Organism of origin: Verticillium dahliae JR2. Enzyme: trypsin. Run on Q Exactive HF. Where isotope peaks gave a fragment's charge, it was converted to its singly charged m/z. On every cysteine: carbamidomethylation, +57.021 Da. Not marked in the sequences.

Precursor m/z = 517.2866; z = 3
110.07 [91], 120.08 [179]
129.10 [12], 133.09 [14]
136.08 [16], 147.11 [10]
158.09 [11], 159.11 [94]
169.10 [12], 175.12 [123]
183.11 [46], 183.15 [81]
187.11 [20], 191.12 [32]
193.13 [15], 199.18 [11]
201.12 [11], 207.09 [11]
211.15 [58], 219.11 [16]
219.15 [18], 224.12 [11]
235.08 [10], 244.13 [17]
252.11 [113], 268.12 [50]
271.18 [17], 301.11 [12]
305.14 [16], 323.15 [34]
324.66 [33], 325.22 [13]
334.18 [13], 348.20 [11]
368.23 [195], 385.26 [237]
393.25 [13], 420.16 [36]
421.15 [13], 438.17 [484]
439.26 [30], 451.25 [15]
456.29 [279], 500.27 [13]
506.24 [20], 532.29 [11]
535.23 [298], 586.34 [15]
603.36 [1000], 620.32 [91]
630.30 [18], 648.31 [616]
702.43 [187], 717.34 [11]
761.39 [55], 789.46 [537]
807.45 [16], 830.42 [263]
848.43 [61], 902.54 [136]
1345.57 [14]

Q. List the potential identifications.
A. HNADPLLSVFAPIR (99%)

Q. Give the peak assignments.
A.
603.36: y5+
648.31: b6+
789.46: y7+
438.17: b4+
535.23: b5+
456.29: y4+
830.42: b8-H2O+
385.26: y3+
368.23: y3-NH3+
702.43: y6+
120.08: immonium F
902.54: y8+
175.12: y1+
252.11: b2+
159.11: internal-SV-CO
620.32: a6+
110.07: immonium H
183.15: internal-PL-CO
848.43: b8+
211.15: internal-PL
761.39: b7+
268.12: b5++
183.11: internal-LS-H2O
420.16: b4-H2O+
323.15: b3+
324.66: b6++
191.12: internal-FA-CO
439.26: y4-NH3+
187.11: internal-SV
630.30: b6-H2O+
271.18: y2-NH3+
219.11: internal-FA
305.14: b3-H2O+
586.34: y5-NH3+
193.13: y3++
421.15: b4-NH3+
334.18: internal-SVF
169.10: internal-AP
301.11: internal-NAD
201.12: internal-LS
158.09: y1-NH3+
224.12: a2+
235.08: b2-NH3+

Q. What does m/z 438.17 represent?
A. m/z 438.17 is due to b4+, that is, the first 4 residues (HNAD), charge 1+.

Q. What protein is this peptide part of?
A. Sulfite reductase [NADPH] subunit beta (BJF96_g9088, A0A2J8D6Q7), residues 70 to 83.

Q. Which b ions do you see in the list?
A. b2, b3, b4, b5, b6, b7 and b8.

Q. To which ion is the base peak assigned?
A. m/z 603.36 is identified as y5+, representing the last 5 residues (FAPIR), charge 1+.